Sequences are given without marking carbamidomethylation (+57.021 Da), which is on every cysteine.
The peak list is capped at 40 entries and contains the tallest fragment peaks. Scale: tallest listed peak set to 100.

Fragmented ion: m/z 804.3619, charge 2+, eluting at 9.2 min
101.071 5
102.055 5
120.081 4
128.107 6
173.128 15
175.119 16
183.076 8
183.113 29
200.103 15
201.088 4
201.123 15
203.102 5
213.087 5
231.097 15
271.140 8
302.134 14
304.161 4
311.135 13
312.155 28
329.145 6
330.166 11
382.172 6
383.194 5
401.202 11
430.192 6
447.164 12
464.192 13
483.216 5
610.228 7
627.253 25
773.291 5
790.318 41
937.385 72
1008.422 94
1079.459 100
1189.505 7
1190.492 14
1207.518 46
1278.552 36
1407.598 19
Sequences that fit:
1. VTEAQAAFYYCER (prob. 99%)
Modified residues: only the fixed ones; Formula: C71H102N18O23S; Bond coverage: 11 of 12; Order taken from the database: V1-T2
Peak identities: {"immonium Q": 101.071, "immonium E": 102.055, "immonium F": 120.081, "a(2)": 173.128, "y(1)": 175.119, "internal EA-H2O": 183.076, "b(2)-H2O": 183.113, "internal AQ": 200.103, "internal EA": 201.088, "b(2)": 201.123, "internal TE-CO": 203.102, "internal TE-H2O": 213.087, "internal TE": 231.097, "internal AQA": 271.140, "internal TEA": 302.134, "y(2)": 304.161, "internal EAQ-H2O": 311.135, "b(3)-H2O": 312.155, "internal EAQ": 329.145, "b(3)": 330.166, "b(4)-H2O": 383.194, "b(4)": 401.202, "internal TEAQ": 430.192, "y(3)-NH3": 447.164, "y(3)": 464.192, "y(4)-NH3": 610.228, "y(4)": 627.253, "y(5)-NH3": 773.291, "y(5)": 790.318, "y(6)": 937.385, "y(7)": 1008.422, "y(8)": 1079.459, "y(9)-H2O": 1189.505, "y(9)-NH3": 1190.492, "y(9)": 1207.518, "y(10)": 1278.552, "y(11)": 1407.598}

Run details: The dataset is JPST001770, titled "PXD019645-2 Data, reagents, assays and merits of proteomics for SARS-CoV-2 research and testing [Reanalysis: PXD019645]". The digestion used trypsin. Mass spectrometer: Orbitrap Fusion Lumos.